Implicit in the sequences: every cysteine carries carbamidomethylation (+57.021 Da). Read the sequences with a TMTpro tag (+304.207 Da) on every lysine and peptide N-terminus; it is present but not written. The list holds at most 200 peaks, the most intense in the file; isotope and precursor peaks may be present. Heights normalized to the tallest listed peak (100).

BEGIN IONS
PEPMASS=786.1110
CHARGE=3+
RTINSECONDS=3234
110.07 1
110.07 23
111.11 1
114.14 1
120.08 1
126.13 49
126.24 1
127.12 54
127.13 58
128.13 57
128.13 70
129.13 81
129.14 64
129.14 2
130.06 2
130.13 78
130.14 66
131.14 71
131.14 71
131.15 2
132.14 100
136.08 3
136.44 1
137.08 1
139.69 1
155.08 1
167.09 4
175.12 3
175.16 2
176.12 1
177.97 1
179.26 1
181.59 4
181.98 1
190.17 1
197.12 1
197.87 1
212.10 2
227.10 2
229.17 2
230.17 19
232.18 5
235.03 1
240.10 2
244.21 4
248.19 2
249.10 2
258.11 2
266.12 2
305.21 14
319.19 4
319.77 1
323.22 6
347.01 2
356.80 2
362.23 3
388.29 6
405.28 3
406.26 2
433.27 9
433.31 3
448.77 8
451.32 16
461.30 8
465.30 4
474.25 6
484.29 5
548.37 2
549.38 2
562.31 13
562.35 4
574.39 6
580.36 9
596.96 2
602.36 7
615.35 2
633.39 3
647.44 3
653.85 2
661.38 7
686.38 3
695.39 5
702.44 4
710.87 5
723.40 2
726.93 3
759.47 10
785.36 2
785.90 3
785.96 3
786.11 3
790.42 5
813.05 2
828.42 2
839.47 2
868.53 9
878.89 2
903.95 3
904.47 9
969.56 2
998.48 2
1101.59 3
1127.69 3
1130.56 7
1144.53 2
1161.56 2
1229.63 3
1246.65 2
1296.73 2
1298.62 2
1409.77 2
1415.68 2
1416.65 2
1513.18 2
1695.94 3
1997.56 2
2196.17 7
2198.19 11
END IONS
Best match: QEVEGGPEVKDEK
Estimated probability: 0.99
Molecular formula: C84[13C]21H173N19[15N]6O34 | Error: +0.4 ppm | Explained intensity: 77% | Backbone bonds with an ion: 10 of 12 | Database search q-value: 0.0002 | From protein: Box C/D snoRNA protein 1 (Znhit6, Q3UFB2) | Taxon: Mus musculus | Neutral mass: 2355.311 Da | Residues whose order the peaks leave open: P7-E8
Peaks accounted for: 126.13 (tag reporter), 127.12 (tag reporter), 127.13 (tag reporter), 128.13 (tag reporter), 128.13 (tag reporter), 129.13 (tag reporter), 129.14 (tag reporter), 129.14 (tag reporter), 130.13 (tag reporter), 130.14 (tag reporter), 131.14 (tag reporter), 131.14 (tag reporter), 131.15 (tag reporter), 132.14 (tag reporter), 212.10 (int(GGP)), 305.21 (tag ion), 405.28 (a1), 433.27 (b1), 433.31 (y1-H2O), 451.32 (y1), 562.31 (b2), 562.35 (y2-H2O), 580.36 (y2), 633.39 (a3), 661.38 (b3), 695.39 (y3), 726.93 (y7++), 786.11 (precursor+++), 790.42 (b4), 839.47 (y10-H2O++), 904.47 (b6), 1127.69 (y4), 1130.56 (b8), 1229.63 (b9), 1695.94 (y10)

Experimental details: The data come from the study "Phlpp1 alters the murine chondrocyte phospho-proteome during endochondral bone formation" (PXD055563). The sample under study is from Mus musculus. Conditions of this sample: material: chondrocytes; extract: total protein (unenriched); fraction: 05. The peptides come from proteins digested with trypsin. These spectra were measured on Orbitrap Fusion Lumos.